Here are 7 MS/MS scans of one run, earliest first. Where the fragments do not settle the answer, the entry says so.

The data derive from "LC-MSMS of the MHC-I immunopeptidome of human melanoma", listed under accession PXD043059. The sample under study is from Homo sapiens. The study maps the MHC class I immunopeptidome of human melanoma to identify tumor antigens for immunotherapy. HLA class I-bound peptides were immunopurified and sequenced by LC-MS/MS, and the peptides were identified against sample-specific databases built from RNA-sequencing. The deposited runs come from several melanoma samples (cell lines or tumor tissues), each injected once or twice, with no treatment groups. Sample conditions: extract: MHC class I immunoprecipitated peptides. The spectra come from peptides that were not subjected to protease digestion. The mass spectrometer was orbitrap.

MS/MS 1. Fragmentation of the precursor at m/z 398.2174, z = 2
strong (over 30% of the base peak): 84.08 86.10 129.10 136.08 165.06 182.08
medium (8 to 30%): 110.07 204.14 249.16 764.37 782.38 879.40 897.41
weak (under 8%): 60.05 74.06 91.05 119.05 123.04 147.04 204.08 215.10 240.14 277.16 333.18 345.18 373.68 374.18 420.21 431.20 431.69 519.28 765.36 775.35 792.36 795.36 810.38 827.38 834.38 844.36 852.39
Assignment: unknown
Neutral mass: 794.420 Da

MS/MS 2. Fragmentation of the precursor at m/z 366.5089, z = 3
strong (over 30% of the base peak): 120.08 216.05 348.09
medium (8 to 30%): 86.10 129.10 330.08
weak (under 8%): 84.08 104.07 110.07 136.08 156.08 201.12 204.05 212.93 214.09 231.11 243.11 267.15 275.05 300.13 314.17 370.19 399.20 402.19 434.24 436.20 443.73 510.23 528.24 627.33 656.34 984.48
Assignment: FFM[Oxidation]KEVGSH
How sure: 99%
PTMs: oxidation on M3; Monoisotopic mass: 1096.5012 Da; Intensity explained: 22%; Organism: Homo sapiens; Neutral mass: 1096.505 Da
Peak annotations: 156.08 y1 +H | 243.11 y2 +S | 300.13 y3 +G | 399.20 y4 +V | 528.24 y5 +E | 656.34 y6 +K | 402.19 y7 2+ +M[Oxidation] | 510.23 y5-H2O | 267.15 a2 | 84.08 imm K-NH3 | 110.07 imm H | 120.08 imm F

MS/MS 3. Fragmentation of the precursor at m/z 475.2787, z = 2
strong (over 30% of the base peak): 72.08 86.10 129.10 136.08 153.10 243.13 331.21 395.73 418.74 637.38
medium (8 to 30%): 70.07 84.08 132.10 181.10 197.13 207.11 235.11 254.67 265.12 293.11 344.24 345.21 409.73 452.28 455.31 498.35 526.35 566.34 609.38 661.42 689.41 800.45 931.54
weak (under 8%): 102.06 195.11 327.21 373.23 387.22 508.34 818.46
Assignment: RLGKAYEI
How sure: 85%
PTMs: none; Monoisotopic mass: 948.5393 Da; Intensity explained: 46%; Organism: Homo sapiens; Neutral mass: 948.543 Da
Peak annotations: 132.10 y1 +I | 327.21 b3 +RLG | 455.31 b4 +K | 526.35 b5 +A | 689.41 b6 +Y | 345.21 b6 2+ | 818.46 b7 +E | 409.73 b7 2+ | 243.13 y2-H2O | 508.34 b5-H2O | 254.67 b5-H2O 2+ | 800.45 b7-H2O | 498.35 a5 | 661.42 a6 | 84.08 imm K-NH3 | 86.10 imm L/I | 102.06 imm E | 136.08 imm Y

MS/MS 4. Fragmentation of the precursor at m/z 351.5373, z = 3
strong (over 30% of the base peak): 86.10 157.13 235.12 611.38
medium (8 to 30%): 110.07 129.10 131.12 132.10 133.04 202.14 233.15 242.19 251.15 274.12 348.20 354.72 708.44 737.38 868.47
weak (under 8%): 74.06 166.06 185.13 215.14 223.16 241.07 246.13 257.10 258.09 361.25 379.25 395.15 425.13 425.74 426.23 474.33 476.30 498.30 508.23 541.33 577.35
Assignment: not identified
Neutral mass: 1051.590 Da

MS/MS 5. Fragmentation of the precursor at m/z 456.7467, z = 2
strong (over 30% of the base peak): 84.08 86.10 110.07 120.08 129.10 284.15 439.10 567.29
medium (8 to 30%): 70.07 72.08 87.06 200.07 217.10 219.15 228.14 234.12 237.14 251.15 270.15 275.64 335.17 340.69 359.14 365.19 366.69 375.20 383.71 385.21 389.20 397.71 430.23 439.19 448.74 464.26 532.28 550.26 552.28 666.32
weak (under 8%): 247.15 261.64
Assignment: none found
Neutral mass: 911.479 Da

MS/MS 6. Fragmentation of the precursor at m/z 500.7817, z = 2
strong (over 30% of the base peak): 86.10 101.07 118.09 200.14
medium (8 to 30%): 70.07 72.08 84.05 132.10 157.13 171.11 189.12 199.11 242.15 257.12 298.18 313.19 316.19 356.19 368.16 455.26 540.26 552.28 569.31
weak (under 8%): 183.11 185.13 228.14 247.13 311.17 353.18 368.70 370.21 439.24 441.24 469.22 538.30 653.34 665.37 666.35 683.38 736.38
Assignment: unknown
Neutral mass: 999.549 Da

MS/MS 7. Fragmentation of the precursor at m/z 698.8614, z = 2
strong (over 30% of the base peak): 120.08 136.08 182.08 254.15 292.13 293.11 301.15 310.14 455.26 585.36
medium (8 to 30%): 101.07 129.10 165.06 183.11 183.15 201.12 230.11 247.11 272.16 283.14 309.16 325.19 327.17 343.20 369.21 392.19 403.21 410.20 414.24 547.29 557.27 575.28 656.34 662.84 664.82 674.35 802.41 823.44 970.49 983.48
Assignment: LSAAAPAGTTFVQY
How sure: 90%
PTMs: none; Monoisotopic mass: 1395.7034 Da; Intensity explained: 61%; Organism: Homo sapiens; Neutral mass: 1395.708 Da
Peak annotations: 182.08 y1 +Y | 310.14 y2 +Q | 983.48 y9 | 201.12 b2 +LS | 272.16 b3 +A | 343.20 b4 +A | 414.24 b5 +A | 292.13 y2-H2O | 293.11 y2-NH3 | 183.11 b2-H2O | 254.15 b3-H2O | 325.19 b4-H2O | 823.44 b10-H2O | 970.49 b11-H2O | 230.11 int. SAA | 301.15 int. SAAA | 327.17 int. PAGT | 575.28 int. PAGTTF | 120.08 imm F | 136.08 imm Y